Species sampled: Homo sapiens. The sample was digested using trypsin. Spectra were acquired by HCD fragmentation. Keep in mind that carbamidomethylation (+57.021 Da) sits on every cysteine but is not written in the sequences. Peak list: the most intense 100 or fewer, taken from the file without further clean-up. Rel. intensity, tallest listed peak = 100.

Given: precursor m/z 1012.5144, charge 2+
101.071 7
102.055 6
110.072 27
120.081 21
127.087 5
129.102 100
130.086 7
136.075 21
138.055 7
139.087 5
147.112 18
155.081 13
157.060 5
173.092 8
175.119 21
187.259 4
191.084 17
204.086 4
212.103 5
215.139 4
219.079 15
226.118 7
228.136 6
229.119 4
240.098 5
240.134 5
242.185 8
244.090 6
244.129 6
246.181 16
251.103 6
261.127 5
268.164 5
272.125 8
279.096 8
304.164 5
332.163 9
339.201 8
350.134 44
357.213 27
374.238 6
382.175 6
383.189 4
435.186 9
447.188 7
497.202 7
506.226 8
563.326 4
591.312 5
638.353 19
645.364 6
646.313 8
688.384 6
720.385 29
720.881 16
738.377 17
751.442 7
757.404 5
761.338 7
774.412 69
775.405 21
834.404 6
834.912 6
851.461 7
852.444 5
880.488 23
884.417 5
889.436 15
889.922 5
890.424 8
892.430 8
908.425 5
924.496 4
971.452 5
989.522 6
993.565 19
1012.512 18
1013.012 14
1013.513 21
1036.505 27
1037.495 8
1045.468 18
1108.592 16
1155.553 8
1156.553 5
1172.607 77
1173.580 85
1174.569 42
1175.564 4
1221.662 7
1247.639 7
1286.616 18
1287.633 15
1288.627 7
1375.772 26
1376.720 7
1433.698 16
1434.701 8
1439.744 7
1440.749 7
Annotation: y1+ at 147.11; y2+ at 246.18; y4+ at 374.24; y6+ at 645.36; y7+ at 774.41; y8+ at 889.44; y9+ at 1036.51; y10+ at 1173.58; y12+ at 1433.70; y14++ at 834.40; b2+ at 242.19; b3+ at 357.21; b5+ at 591.31; b6+ at 738.38; b7+ at 851.46; b15++ at 889.92; y1-H2O+ at 129.10; y1-NH3+ at 130.09; y10-H2O+ at 1155.55; b3-H2O+ at 339.20; p++ at 1012.51; int GAV at 228.14; int DGA at 244.09; int DYA at 350.13; int YAF at 382.18; int DYAF at 497.20; immonium E at 102.06; immonium H at 110.07; immonium F at 120.08; immonium Y at 136.08; y14++ M+1 at 834.91; b15++ M+1 at 890.42; p++ M+1 at 1013.01; p++ M+2 at 1013.51; y10-H2O+ M+1 at 1156.55; y12+ M+1 at 1434.70
Top candidate: LKDYAFIHFDERDGAVK
Estimated confidence: 99%
Competing matches: none close
Chemical formula: C93H138N24O27; Calculated monoisotopic mass: 2023.0163 Da; Precursor mass error: -1.0 ppm; Protein match: Heterogeneous nuclear ribonucleoprotein Q (SYNCRIP, O60506); Position in protein: 370-386; Taxon: Homo sapiens; Neutral mass: 2023.014 Da